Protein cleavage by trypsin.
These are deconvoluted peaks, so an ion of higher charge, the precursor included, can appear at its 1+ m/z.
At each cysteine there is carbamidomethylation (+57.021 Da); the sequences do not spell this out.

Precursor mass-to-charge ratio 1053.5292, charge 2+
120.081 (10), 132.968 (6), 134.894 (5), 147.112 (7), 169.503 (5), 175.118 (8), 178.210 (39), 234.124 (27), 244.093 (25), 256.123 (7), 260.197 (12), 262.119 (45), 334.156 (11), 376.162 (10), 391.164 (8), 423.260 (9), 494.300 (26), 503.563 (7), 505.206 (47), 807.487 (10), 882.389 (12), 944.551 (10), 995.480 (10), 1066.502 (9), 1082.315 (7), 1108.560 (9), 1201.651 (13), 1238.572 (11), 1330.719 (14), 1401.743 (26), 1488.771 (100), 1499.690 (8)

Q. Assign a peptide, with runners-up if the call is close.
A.
- NFNELSAEEQHSLIAYLK (confidence 99%)

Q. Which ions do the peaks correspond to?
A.
147.11 y1
260.20 y2
423.26 y3
494.30 y4
807.49 y7
944.55 y8
1201.65 y10
1330.72 y11
1401.74 y12
1488.77 y13
262.12 b2
376.16 b3
505.21 b4
1499.69 b13
234.12 a2
244.09 int NE
391.16 int FNE
120.08 imm(F)

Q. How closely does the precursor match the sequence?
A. The mass error is +0.4 ppm, as the calculated m/z is 1053.5287.

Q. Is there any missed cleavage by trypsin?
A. Zero.